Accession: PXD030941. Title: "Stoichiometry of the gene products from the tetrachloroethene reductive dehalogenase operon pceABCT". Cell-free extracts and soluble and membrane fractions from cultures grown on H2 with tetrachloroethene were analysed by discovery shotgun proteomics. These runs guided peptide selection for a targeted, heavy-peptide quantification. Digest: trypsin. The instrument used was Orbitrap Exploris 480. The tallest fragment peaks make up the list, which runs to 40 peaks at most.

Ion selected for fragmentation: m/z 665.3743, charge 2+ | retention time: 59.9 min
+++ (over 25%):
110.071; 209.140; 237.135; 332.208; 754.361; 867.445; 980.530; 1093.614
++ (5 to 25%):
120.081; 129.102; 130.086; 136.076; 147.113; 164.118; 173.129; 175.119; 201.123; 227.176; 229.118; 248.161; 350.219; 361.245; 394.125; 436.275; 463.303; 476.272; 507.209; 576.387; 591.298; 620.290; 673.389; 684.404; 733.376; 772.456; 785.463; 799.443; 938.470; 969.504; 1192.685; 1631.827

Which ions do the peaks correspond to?
mz,ion
147.113,y1 +K
248.161,y2 +T
361.245,y3 +L
476.272,y4 +D
591.298,y5 +D
754.361,y6 +Y
867.445,y7 +I
980.530,y8 +I
1093.614,y9 +L
1192.685,y10 +V
237.135,b2 +HV
350.219,b3 +L
463.303,b4 +I
576.387,b5 +I
969.504,b8 +YDD
129.102,y1-H2O
130.086,y1-NH3
332.208,b3-H2O
209.140,a2
201.123,internal-DL-CO
227.176,internal-LI
229.118,internal-DL
394.125,internal-YDD
507.209,internal-IYDD
110.071,imm H
136.076,imm Y

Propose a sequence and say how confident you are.
HVLIIYDDLTK
Match probability: 99%

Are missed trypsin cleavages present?
The peptide contains none.